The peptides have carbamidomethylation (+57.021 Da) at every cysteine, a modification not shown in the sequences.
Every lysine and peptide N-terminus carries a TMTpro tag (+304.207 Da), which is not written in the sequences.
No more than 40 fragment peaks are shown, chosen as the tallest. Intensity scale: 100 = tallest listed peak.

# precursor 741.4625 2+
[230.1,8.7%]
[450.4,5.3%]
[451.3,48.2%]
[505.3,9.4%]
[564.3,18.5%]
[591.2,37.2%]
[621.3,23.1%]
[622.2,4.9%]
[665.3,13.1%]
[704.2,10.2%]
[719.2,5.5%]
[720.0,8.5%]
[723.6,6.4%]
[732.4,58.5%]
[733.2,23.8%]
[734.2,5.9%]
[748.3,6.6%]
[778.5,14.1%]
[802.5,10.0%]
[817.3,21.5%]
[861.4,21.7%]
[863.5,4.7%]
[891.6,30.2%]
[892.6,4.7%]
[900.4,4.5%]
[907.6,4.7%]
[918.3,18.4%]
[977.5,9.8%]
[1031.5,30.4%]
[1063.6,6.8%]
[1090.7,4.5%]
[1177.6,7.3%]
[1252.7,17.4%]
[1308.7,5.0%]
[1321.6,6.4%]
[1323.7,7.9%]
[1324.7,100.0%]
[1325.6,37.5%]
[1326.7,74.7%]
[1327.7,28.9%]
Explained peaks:
451.3: y(1) +K
564.3: y(2) +I
621.3: y(3) +G
863.5: y(5) +EL
977.5: y(6) +N
1090.7: y(7) +L
505.3: b(2) +SL
748.3: b(4) +NE
861.4: b(5) +L
918.3: b(6) +G
1031.5: b(7) +I
900.4: b(6)-H2O
591.2: a(3)
732.4: precursor-H2O++
622.2: y(3) iso1
Sequence: SLNELGIK, 99%
Modified residues: only the fixed ones
Theoretical neutral mass: 1480.9110 Da
Precursor error: -0.4 ppm
Measured neutral mass: 1480.910 Da
Residues the ladder does not order: none

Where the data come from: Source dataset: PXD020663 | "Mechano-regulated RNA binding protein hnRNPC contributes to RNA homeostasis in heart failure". Source organism: Homo sapiens. Digestion: trypsin. Run on Orbitrap Fusion Lumos, fragmented with CID. Fragments were measured at unit resolution, so match them within 0.5 m/z.